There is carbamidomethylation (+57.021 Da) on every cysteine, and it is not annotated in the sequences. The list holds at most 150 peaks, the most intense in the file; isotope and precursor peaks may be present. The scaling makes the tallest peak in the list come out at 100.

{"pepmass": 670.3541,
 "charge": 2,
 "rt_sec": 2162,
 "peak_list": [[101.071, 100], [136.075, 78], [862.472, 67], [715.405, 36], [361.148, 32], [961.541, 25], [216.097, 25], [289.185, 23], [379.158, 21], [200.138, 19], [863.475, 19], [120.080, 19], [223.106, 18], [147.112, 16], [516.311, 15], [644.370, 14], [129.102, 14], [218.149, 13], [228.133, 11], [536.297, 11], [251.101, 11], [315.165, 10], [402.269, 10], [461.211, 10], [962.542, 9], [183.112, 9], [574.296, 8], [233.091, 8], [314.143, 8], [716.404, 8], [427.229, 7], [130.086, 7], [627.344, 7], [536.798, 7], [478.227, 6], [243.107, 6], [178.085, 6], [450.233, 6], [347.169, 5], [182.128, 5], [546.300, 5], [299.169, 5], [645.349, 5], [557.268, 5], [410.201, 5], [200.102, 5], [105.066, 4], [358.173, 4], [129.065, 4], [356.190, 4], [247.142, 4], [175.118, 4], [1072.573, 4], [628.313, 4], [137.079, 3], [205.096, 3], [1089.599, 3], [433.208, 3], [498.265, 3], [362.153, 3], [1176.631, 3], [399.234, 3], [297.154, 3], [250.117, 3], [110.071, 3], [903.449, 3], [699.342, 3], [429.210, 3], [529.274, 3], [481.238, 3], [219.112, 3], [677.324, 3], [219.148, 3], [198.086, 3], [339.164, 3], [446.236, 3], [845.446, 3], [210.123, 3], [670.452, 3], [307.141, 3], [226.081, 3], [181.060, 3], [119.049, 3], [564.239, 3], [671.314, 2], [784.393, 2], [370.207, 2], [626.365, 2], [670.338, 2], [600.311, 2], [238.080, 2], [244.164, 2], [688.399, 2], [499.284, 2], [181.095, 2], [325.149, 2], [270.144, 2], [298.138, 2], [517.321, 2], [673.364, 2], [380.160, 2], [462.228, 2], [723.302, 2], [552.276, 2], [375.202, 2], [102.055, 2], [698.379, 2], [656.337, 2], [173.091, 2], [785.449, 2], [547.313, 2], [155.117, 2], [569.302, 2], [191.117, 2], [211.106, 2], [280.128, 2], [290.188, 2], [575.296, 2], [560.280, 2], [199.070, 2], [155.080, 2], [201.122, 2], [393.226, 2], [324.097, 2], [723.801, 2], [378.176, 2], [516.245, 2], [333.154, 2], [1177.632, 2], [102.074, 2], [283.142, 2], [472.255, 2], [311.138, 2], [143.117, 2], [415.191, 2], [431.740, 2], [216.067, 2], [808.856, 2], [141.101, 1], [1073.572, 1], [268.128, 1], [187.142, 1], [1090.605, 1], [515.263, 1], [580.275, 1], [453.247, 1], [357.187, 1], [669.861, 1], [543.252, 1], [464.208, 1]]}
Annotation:
147.112 → y1 +K
218.149 → y2 +A
289.185 → y3 +A
402.269 → y4 +I
516.311 → y5 +N
644.370 → y6 +Q
715.405 → y7 +A
862.472 → y8 +F
431.740 → y8^2
961.541 → y9 +V
1089.599 → y10 +Q
1176.631 → y11 +S
251.101 → b2 +YS
379.158 → b3 +Q
478.227 → b4 +V
129.102 → y1-18
130.086 → y1-17
200.138 → y2-18
201.122 → y2-17
499.284 → y5-17
627.344 → y6-17
698.379 → y7-17
845.446 → y8-17
1072.573 → y10-17
233.091 → b2-18
361.148 → b3-18
223.106 → a2
450.233 → a4
191.117 → int(FA-28)
198.086 → int(SQ-18)
200.102 → int(AQ)
216.097 → int(SQ)
219.112 → int(FA)
219.148 → int(VF-28)
228.133 → int(QV)
243.107 → int(QN)
247.142 → int(VF)
297.154 → int(SQV-18)
299.169 → int(NIA)
314.143 → int(AQN)
315.165 → int(SQV)
347.169 → int(FAQ)
356.190 → int(QNI)
370.207 → int(NIAA)
375.202 → int(QVF)
427.229 → int(AQNI)
446.236 → int(QVFA)
461.211 → int(FAQN)
462.228 → int(SQVF)
101.071 → Imm-Q
120.080 → Imm-F
136.075 → Imm-Y
102.074 → Imm-Q iso1
137.079 → Imm-Y iso1
290.188 → y3 iso1
362.153 → b3-18 iso1
380.160 → b3 iso1
716.404 → y7 iso1
863.475 → y8 iso1
962.542 → y9 iso1
1073.572 → y10-17 iso1
1090.605 → y10 iso1
1177.632 → y11 iso1
Likeliest peptide: YSQVFAQNIAAK (prob. 0.99)
Elemental formula: C61H94N16O18; Monoisotopic mass: 1338.6932 Da; Mass error: +0.3 ppm; Share of listed intensity explained: 76%; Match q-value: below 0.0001; Protein match: 40S ribosomal protein S18 (PHATRDRAFT_30486, B7GB86); Protein positions: 97-108; Order not fixed by the main ion series: none

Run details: This one is from Phaeodactylum tricornutum. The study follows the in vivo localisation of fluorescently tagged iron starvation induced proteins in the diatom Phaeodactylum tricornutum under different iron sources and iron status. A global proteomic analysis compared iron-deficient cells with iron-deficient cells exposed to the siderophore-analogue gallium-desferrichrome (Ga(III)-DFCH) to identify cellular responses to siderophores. Recorded for this sample: material: cells. The proteins were cleaved with trypsin. Measurements were performed with Q Exactive Plus as the instrument.